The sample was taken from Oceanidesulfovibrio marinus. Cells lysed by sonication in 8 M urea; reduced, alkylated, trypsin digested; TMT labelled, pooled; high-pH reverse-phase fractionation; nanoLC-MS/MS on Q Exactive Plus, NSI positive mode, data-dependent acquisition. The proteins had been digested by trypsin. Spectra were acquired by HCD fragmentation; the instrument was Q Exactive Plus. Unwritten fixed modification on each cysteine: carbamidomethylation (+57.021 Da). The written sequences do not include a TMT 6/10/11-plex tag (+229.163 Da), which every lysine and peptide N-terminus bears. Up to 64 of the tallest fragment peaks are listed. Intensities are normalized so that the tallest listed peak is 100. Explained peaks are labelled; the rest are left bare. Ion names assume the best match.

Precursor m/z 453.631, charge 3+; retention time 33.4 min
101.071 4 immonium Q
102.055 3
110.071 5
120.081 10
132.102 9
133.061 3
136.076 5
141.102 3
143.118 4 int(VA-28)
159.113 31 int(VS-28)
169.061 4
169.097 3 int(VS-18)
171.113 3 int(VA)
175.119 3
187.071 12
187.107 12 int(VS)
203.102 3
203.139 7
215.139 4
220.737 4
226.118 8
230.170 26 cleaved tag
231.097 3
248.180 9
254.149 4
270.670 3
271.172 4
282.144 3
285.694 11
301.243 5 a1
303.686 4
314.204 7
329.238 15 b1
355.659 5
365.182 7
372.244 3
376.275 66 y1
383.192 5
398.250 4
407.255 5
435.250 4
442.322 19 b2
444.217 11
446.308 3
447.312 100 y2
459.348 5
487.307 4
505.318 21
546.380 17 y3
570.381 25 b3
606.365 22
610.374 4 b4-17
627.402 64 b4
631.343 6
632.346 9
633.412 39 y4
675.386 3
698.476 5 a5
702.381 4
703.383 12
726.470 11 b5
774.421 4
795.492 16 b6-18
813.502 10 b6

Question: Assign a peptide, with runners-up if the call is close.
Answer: VIQGVSVAK [99%]

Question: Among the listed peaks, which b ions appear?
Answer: b1, b2, b3, b4, b5 and b6.

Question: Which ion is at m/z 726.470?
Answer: The ion at m/z 726.470 is b5, corresponding to the first 5 residues (VIQGV), charge 1+.